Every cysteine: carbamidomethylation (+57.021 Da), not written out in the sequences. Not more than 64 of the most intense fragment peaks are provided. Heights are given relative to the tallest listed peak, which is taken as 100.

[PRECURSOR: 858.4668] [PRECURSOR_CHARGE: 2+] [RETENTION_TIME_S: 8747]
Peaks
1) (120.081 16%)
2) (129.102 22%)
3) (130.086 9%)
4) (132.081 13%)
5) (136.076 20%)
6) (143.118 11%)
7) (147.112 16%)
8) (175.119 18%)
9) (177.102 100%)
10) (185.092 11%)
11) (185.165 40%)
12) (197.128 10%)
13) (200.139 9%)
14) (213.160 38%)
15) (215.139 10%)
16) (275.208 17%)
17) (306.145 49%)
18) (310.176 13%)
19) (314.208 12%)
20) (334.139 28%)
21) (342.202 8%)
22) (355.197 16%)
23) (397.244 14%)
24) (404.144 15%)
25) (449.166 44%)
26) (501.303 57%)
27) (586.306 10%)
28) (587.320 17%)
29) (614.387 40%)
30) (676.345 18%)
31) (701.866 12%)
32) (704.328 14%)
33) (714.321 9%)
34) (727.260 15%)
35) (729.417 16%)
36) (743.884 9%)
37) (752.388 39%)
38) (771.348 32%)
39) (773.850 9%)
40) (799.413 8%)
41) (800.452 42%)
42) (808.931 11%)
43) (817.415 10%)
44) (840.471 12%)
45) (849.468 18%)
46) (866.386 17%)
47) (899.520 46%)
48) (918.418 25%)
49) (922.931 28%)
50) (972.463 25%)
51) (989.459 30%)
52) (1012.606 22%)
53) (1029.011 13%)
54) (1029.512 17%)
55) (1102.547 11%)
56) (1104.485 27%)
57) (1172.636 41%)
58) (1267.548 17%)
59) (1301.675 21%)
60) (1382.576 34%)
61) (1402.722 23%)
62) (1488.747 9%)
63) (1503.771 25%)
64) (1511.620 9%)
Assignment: VLTTECIVADLPEKK
Reliability: firm
Modifications: only the fixed ones; Monoisotopic mass: 1714.9175 Da; Share of listed intensity explained: 47%; Specificity: one end was not made by the enzyme; Stretches of unproven order: P12-E13
Peak annotations: 129.102: y1-H2O | 130.086: y1-NH3 | 147.112: y1 | 185.165: a2 | 197.128: int(LT-H2O) | 213.160: b2 | 215.139: int(LT) | 275.208: y2 | 314.208: b3 | 355.197: int(PEK) | 397.244: b4-H2O | 501.303: y4 | 614.387: y5 | 701.866: y12 2+ | 704.328: b6 | 729.417: y6 | 752.388: y13 2+ | 800.452: y7 | 808.931: y14 2+ | 817.415: b7 | 849.468: p-H2O 2+ | 899.520: y8 | 1012.606: y9 | 1102.547: b10 | 1172.636: y10 | 1301.675: y11 | 1402.722: y12 | 1503.771: y13

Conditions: Sample conditions: organism: Synechococcus; treatment: cyanophage infection. Proteolysis was carried out with trypsin. Acquired on Q Exactive with HCD.